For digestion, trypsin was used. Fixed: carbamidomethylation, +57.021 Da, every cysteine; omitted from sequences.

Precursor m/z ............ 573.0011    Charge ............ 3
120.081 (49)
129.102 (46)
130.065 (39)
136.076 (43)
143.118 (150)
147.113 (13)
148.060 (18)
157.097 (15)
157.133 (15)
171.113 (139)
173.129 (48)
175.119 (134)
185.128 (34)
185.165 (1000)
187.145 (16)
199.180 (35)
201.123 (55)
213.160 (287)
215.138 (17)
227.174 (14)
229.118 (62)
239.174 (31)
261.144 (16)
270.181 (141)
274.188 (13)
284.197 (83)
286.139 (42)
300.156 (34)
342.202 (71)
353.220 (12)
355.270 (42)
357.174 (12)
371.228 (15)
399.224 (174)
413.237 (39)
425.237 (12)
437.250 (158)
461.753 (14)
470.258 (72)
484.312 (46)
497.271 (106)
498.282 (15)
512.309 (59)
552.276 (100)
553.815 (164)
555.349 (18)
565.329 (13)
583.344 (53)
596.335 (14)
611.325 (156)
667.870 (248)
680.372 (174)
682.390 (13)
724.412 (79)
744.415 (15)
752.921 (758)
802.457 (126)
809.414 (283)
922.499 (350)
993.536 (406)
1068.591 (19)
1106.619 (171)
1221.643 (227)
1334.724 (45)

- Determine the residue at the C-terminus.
  Arginine, R.

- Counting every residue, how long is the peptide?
  Number of residues: 15.

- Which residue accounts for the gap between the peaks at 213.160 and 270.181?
  The residue mass of glycine (G) is 57.021, which matches the gap of 57.021.

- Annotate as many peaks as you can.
    175.119 y1 +R
  274.188 y2 +V
  437.250 y3 +Y
  552.276 y4 +D
  680.372 y5 +K
  809.414 y6 +E
  922.499 y7 +L
  461.753 y7++
  993.536 y8 +A
  497.271 y8++
  1106.619 y9 +L
  553.815 y9++
  1221.643 y10 +D
  611.325 y10++
  1334.724 y11 +L
  667.870 y11++
  724.412 y12++ +L
  752.921 y13++ +G
  802.457 y14++ +V
  213.160 b2 +LV
  270.181 b3 +G
  744.415 y13-NH3++
  185.165 a2
  129.102 int. VG-CO
  143.118 int. GL-CO
  157.097 int. VG
  157.133 int. LA-CO
  171.113 int. GL
  185.128 int. LA
  199.180 int. LL-CO
  201.123 int. LD-CO
  227.174 int. LL
  229.118 int. LD
  284.197 int. GLL
  300.156 int. DLA
  342.202 int. LLD
  353.220 int. LEK-H2O
  371.228 int. LEK
  399.224 int. GLLD
  413.237 int. LDLA
  136.076 Imm-Y

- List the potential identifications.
  LVGLLDLALEKDYVR (confidence 99%)

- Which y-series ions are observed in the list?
  y1, y2, y3, y4, y5, y6, y7, y8, y9, y10, y11, y12, y13 and y14.

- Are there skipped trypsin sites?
  1 altogether: after K11.

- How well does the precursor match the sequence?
  Compared with the calculated m/z (573.0013), the error amounts to -0.4 ppm.

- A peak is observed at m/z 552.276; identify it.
  The identity of the m/z 552.276 peak is y4: the last 4 residues (DYVR), charge 1+.